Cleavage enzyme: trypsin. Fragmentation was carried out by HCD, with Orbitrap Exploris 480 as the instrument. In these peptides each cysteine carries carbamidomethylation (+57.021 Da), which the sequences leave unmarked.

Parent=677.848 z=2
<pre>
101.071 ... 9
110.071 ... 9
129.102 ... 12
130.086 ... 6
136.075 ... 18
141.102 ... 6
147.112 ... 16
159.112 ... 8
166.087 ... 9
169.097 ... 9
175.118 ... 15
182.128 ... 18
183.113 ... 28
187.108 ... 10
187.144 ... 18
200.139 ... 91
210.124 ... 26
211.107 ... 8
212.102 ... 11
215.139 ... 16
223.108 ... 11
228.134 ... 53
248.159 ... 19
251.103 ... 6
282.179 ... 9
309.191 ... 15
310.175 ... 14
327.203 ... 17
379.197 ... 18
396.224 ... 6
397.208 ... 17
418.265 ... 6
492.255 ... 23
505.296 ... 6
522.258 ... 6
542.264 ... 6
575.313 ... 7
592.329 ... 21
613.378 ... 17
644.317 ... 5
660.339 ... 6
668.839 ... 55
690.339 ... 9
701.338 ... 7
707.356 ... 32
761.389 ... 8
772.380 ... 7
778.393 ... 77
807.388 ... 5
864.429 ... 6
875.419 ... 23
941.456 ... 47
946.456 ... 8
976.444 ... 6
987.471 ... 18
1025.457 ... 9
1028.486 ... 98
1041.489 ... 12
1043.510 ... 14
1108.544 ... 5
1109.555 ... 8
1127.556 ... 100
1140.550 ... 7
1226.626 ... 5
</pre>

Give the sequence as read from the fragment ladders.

The 2+ precursor at m/z 677.848 corresponds to a neutral mass of 1353.681 Da.

y-ion series, C-terminus onward, starting at 19.018 (water plus a proton):
y1 147.112: +128.094 = K
y2 248.159: +101.047 = T
y4 418.265: +170.106 = a gap, perhaps A + V, or G + L/I
y5 505.296: +87.031 = S
y6 592.329: +87.033 = S
y7 707.356: +115.027 = D
y8 778.393: +71.037 = A
y9 941.456: +163.063 = Y
y10 1028.486: +87.030 = S
y11 1127.556: +99.070 = V
y12 1226.626: +99.070 = V
Going from the last y ion to the whole peptide (MH+): 128.06 = Q

b fragments, read from the N-terminus, starting with one proton (1.007):
b2 228.134: +227.127 = a gap, perhaps A + R, or L/I + N, or Q + V
b3 327.203: +99.069 = V

Reading, N- to C-terminus: QVVSYADSS(170.106 Da)TK (unresolved stretches are given as masses).

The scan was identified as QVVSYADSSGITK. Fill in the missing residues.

Gap 170.106 -> GI (170.106)
The whole peptide comes to 1353.678 Da, against 1353.681 measured.

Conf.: 99%
Peaks accounted for: {"y11": 1127.556, "y10": 1028.486, "a2": 200.139, "y8": 778.393, "p-H2O 2+": 668.839, "b2": 228.134, "y9": 941.456, "y7": 707.356, "b2-H2O": 210.124, "y6": 592.329, "y2": 248.159, "Imm-Y": 136.075, "IT-CO internal": 187.144, "b4-NH3": 397.208, "b3": 327.203, "IT internal": 215.139, "y1": 147.112, "b3-H2O": 309.191, "b3-NH3": 310.175, "y1-H2O": 129.102, "SY-CO internal": 223.108, "VS internal": 187.108, "a1": 101.071, "VS-H2O internal": 169.097, "b2-NH3": 211.107, "VS-CO internal": 159.112, "y11-H2O": 1109.555, "SY internal": 251.103, "y5": 505.296, "y1-NH3": 130.086, "y4": 418.265, "b4-H2O": 396.224, "b10-H2O": 976.444, "y12": 1226.626}
Another precursor seems to contribute: NREIMGATNPANADEGTIR/3 at m/z 677.33, with y1 175.118, y5 575.313, b5 644.317, y6 690.339, b6 701.338, b7 772.380, y8 875.419, y9 946.456, b9 987.471, y10 1043.510